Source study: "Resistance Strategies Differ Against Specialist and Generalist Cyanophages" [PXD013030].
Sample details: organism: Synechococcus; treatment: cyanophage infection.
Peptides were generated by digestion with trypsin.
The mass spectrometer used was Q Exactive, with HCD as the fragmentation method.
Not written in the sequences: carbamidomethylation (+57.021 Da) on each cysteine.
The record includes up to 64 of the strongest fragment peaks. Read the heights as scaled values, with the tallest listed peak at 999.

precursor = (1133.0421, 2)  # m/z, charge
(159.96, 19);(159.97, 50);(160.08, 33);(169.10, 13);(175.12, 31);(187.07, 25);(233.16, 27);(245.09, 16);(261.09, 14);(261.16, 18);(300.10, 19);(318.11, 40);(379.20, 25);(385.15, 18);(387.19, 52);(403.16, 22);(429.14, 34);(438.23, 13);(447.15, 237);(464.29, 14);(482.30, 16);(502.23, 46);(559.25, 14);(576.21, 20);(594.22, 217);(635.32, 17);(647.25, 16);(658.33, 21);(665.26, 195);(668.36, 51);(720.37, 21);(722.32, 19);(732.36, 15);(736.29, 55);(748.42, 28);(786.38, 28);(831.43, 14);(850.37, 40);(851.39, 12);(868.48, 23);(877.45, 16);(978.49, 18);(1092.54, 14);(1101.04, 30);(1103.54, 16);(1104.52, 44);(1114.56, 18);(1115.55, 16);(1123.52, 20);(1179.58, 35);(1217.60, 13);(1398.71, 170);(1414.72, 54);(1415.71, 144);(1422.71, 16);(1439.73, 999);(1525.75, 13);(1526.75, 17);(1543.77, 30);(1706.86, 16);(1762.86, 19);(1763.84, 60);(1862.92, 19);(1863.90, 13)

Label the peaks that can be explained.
[(175.12, "y1 +R"), (732.36, "y6"), (831.43, "y7 +V"), (1104.52, "y10 +GTD"), (1217.60, "y11 +L"), (1415.71, "y13 +PT"), (1543.77, "y14 +Q"), (1763.84, "y16 +GY"), (1862.92, "y17 +V"), (245.09, "b2 +M(ox)P"), (403.16, "b4 +SA"), (502.23, "b5 +V"), (559.25, "b6 +G"), (722.32, "b7 +Y"), (850.37, "b8 +Q"), (1525.75, "y14-H2O"), (1526.75, "y14-NH3"), (385.15, "b4-H2O"), (438.23, "b5-CH4SO"), (786.38, "b8-CH4SO"), (1101.04, "precursor-CH4SO++")]

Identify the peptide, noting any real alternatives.
M(ox)PSAVGYQPTLGTDVGELQ(deam)ER
Match confidence: 0.90